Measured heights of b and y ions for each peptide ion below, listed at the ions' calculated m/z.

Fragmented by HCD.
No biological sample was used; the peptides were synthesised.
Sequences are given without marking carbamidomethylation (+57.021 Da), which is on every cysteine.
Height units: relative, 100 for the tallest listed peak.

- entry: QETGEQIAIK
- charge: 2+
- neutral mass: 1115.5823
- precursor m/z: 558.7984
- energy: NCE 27
m/z          Abund        Annotation
147.1128     62           y1
258.1085     39           b2
260.1969     34           y2
331.2340     56           y3
359.1561     7            b3
379.7240     1            y7++
416.1776     6            b4
430.2478     63           y8++
444.3181     23           y4
545.2202     4            b5
572.3766     48           y5
673.2787     1            b6
701.4192     27           y6
758.4407     76           y7
857.4000     4            b8
859.4883     100          y8
970.4840     4            b9
988.5309     10           y9

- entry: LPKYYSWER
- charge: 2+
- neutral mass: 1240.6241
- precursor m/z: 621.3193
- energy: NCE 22
m/z          Abund        Annotation
175.1190     5            y1
211.1441     10           b2
339.2391     14           b3
490.2408     1            y3
502.3024     10           b4
516.2509     76           y7++
564.7773     100          y8++
577.2729     8            y4
665.3657     4            b5
740.3362     18           y5
903.3995     29           y6
1031.4945    18           y7
1067.5197    3            b8
1128.5472    4            y8

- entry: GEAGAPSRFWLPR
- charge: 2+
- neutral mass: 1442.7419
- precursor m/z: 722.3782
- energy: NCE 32
m/z          Abund        Annotation
175.1190     17           y1
187.0713     16           b2
258.1085     9            b3
272.1717     21           y2
315.1299     8            b4
385.2558     6            y3
386.1670     7            b5
437.7560     1            y6++
529.7983     9            y8++
565.3169     4            y9++
571.3351     6            y4
586.7960     1            b11++
593.8276     5            y10++
629.3462     100          y11++
693.8675     2            y12++
718.4035     12           y5
726.3529     4            b8
873.4213     6            b9
1058.5894    3            y8
1059.5006    9            b10
1172.5847    27           b11
1269.6375    6            b12

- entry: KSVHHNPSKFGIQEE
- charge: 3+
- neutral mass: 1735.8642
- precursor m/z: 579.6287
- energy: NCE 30
m/z          Abund        Annotation
148.0604     60           y1
216.1343     4            b2
277.1030     22           y2
295.1639     15           b5++
315.2027     2            b3
352.1854     100          b6++
400.7117     3            b7++
405.1616     10           y3
444.2278     15           b8++
452.2616     27           b4
508.2752     6            b9++
517.7613     32           y9++
574.7828     8            y10++
575.2672     19           y5
581.8094     5            b10++
589.3205     25           b5
610.3202     11           b11++
643.3122     22           y11++
666.8622     40           b12++
703.3634     28           b6
711.8417     9            y12++
730.8915     73           b13++
761.3759     9            y13++
795.4128     34           b14++
804.8919     45           y14++
850.4305     8            y7
887.4482     13           b8
937.4625     5            y8
1034.5153    59           y9
1148.5582    5            y10

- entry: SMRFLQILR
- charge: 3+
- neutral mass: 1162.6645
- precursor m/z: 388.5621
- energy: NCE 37
m/z          Abund        Annotation
175.1190     100          y1
219.0798     5            b2
288.2030     42           y2
375.1809     50           b3
401.2871     50           y3
473.3033     6            y7++
522.2493     21           b4
529.3456     21           y4
538.8235     7            y8++
635.3334     12           b5
763.3920     8            b6
789.4981     6            y6

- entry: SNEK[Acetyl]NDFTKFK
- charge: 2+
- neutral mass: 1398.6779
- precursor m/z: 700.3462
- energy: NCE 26
m/z          Abund        Annotation
147.1128     40           y1
202.0822     52           b2
294.1812     70           y2
331.1248     23           b3
422.2762     23           y3
501.2303     29           b4
523.3239     23           y4
535.2875     29           y8++
599.8088     76           y9++
615.2733     13           b5
656.8303     48           y10++
670.3923     38           y5
730.3002     25           b6
785.4192     31           y6
877.3687     5            b7
899.4622     100          y7
978.4163     6            b8
1069.5676    68           y8
1106.5112    11           b9
1198.6102    40           y9
1253.5797    37           b10

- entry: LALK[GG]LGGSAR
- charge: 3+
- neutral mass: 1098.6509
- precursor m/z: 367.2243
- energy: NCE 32
m/z          Abund        Annotation
167.0977     1            y3++
175.1190     10           y1
185.1284     19           b2
246.1561     5            y2
298.2125     2            b3
333.1881     7            y3
390.2096     19           y4
401.7301     4            y7++
447.2310     100          y5
458.2722     2            y8++
540.3504     4            b4
560.3151     68           y6
802.4530     8            y7

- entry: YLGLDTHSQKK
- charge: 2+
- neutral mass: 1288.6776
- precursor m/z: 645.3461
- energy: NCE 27
m/z          Abund        Annotation
147.1128     14           y1
275.2078     9            y2
277.1547     34           b2
334.1761     29           b3
364.7061     2            y6++
403.2664     3            y3
422.2196     2            y7++
447.2602     2            b4
478.7616     6            y8++
490.2984     15           y4
507.2724     100          y9++
562.2871     10           b5
563.8144     47           y10++
572.2933     4            b10++
627.3573     14           y5
663.3348     2            b6
728.4050     26           y6
800.3937     7            b7
843.4319     39           y7
887.4258     4            b8
956.5160     8            y8
1013.5374    98           y9
1015.4843    7            b9
1126.6215    6            y10
1143.5793    11           b10

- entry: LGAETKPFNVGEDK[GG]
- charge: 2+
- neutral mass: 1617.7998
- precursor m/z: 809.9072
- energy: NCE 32
m/z          Abund        Annotation
171.1128     48           b2
242.1499     38           b3
261.1557     100          y1
371.1925     26           b4
376.1827     89           y2
472.2402     25           b5
505.2253     23           y3
562.2467     54           y4
600.3351     27           b6
661.3151     30           y5
697.3879     5            b7
724.8544     4            y12++
753.3652     23           y13++
775.3581     18           y6
844.4564     13           b8
922.4265     7            y7
958.4993     15           b9
1019.4792    79           y8
1057.5676    22           b10
1114.5891    7            b11
1147.5742    18           y9
1243.6317    15           b12
1248.6219    21           y10
1358.6587    19           b13
1377.6644    5            y11

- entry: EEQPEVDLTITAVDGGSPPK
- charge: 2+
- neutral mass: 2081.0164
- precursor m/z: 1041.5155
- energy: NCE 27
m/z          Abund        Annotation
259.0925     8            b2
341.2183     60           y3
387.1510     24           b3
542.2933     25           y6
657.3203     20           y7
712.3148     22           b6
756.3887     22           y8
827.4258     27           y9
848.4436     96           y17++
928.4734     80           y10
940.4258     10           b8
1041.5575    96           y11
1142.6052    73           y12
1255.6892    32           y13
1370.7162    100          y14
1469.7845    25           y15
1695.8800    76           y17

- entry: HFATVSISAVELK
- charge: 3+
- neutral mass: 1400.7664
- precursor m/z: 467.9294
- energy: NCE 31
m/z          Abund        Annotation
147.1128     11           y1
260.1969     33           y2
285.1346     33           b2
322.1635     3            b6++
323.6921     2            y6++
356.1717     10           b3
389.2395     15           y3
422.2216     2            b8++
457.2194     28           b4
488.3079     28           y4
556.2878     23           b5
559.3450     29           y5
643.3198     33           b6
646.3770     100          y6
756.4039     2            b7
759.4611     13           y7
846.4931     11           y8

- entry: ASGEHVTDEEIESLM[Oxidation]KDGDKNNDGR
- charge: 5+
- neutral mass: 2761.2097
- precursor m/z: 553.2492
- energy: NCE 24
m/z          Abund        Annotation
159.0764     63           b2
232.1404     37           y2
288.1302     4            y5++
341.6614     7            b7++
352.1777     7            y6++
399.1748     7            b8++
422.5228     4            y11+++
438.2019     41           y8++
460.2175     4            y12+++
463.6961     11           b9++
482.1994     11           b5
489.2282     41           y13+++
495.7154     7            y9++
528.2175     19           b10++
532.2424     96           y14+++
559.7629     7            y10++
569.9371     100          y15+++
575.2532     15           y5
581.2678     4            b6
612.9512     52           y16+++
633.2806     30           y11++
655.9655     30           y17+++
682.3155     7            b7
689.8226     15           y12++
694.3078     22           y18+++
727.9904     33           y19+++
733.3386     41           y13++
761.0131     15           y20+++
797.3424     19           b8
797.8599     52           y14++
806.6995     4            y21+++
854.4020     15           y15++
926.3850     15           b9
1055.4276    26           b10

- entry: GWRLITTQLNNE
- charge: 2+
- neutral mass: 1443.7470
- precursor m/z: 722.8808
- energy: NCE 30
m/z          Abund        Annotation
148.0604     11           y1
262.1034     51           y2
376.1463     22           y3
478.7693     16           b8++
489.2303     11           y4
513.2932     18           b4
535.3113     13           b9++
592.3328     5            b10++
626.3773     100          b5
649.3542     5            b11++
718.3366     5            y6
727.4250     33           b6
828.4727     35           b7
932.4683     4            y8
956.5312     96           b8
1069.6152    55           b9
1183.6582    49           b10

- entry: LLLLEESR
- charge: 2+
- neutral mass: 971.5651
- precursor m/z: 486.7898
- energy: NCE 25
m/z          Abund        Annotation
227.1754     70           b2
262.1510     5            y2
340.2595     19           b3
373.7058     13           y6++
391.1936     7            y3
430.2478     3            y7++
453.3435     2            b4
520.2361     35           y4
633.3203     51           y5
746.4043     100          y6
859.4883     9            y7